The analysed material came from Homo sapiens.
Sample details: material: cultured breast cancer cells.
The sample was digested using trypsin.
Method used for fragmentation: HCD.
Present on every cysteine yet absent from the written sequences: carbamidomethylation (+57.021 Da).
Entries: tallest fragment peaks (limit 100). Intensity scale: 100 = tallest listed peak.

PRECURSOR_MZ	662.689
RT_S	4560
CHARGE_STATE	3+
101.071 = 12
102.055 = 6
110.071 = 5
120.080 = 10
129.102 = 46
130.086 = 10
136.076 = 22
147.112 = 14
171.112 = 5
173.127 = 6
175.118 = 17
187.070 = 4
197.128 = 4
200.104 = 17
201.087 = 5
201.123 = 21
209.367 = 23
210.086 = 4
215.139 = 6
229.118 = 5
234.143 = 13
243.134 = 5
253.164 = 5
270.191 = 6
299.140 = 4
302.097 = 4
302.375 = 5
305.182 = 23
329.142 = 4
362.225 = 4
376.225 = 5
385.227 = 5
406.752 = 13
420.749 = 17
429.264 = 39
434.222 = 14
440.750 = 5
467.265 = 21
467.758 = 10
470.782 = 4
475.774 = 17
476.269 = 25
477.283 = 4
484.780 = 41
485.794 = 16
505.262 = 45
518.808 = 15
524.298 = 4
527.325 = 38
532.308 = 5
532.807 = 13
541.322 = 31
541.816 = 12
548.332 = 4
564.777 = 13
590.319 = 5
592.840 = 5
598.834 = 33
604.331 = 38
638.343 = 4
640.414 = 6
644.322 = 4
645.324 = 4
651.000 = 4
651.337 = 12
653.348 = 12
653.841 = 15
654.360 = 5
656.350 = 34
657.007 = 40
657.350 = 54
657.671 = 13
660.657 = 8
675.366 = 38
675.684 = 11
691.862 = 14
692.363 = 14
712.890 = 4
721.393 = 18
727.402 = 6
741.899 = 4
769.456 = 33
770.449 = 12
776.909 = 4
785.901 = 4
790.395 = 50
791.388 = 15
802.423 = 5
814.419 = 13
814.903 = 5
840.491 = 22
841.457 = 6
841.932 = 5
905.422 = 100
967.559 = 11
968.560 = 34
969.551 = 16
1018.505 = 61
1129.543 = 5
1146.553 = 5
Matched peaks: 147.112 is y1 +K, 234.143 is y2 +S, 305.182 is y3 +A, 434.222 is y4 +E, 505.262 is y5 +A, 604.331 is y6 +V, 675.366 is y7 +A, 790.395 is y8 +D, 905.422 is y9 +D, 1018.505 is y10 +L, 1146.553 is y11 +Q, 270.191 is b2 +LR, 527.325 is b4 +KE, 640.414 is b5 +L, 769.456 is b6 +E, 385.227 is b6^2+, 840.491 is b7 +A, 420.749 is b7^2+, 968.560 is b8 +Q, 484.780 is b8^2+, 541.322 is b9^2+ +L, 598.834 is b10^2+ +D, 656.350 is b11^2+ +D, 691.862 is b12^2+ +A, 776.909 is b14^2+ +VA, 841.457 is b15^2+ +E, 129.102 is y1-H2O, 130.086 is y1-NH3, 657.350 is y7-H2O, 1129.543 is y11-NH3, 564.777 is y11-H2O^2+, 253.164 is b2-NH3, 376.225 is b6-H2O^2+, 475.774 is b8-H2O^2+, 476.269 is b8-NH3^2+, 532.308 is b9-H2O^2+, 532.807 is b9-NH3^2+, 590.319 is b10-NH3^2+, 657.007 is prec-NH3^3+, 171.112 is int. AV, 187.070 is int. DA, 200.104 is int. AQ, 201.087 is int. EA, 201.123 is int. LD-CO, 215.139 is int. EL-CO, 229.118 is int. LD, 243.134 is int. EL, 302.097 is int. DDA, 101.071 is immonium Q, 102.055 is immonium E, 692.363 is b12^2+ iso1
Plausible peptides:
* LRKELEAQLDDAVAEASK, probability 0.99
Calculated monoisotopic mass: 1985.0429 Da
Share of listed intensity explained: 70%
Bonds covered: 15 of 17
Protein match: Serine/threonine-protein kinase MRCK beta (CDC42BPB, Q9Y5S2)
Position in protein: 625-642
Measured neutral mass: 1985.045 Da
Order not fixed by the main ion series: L1-R2, K3-E4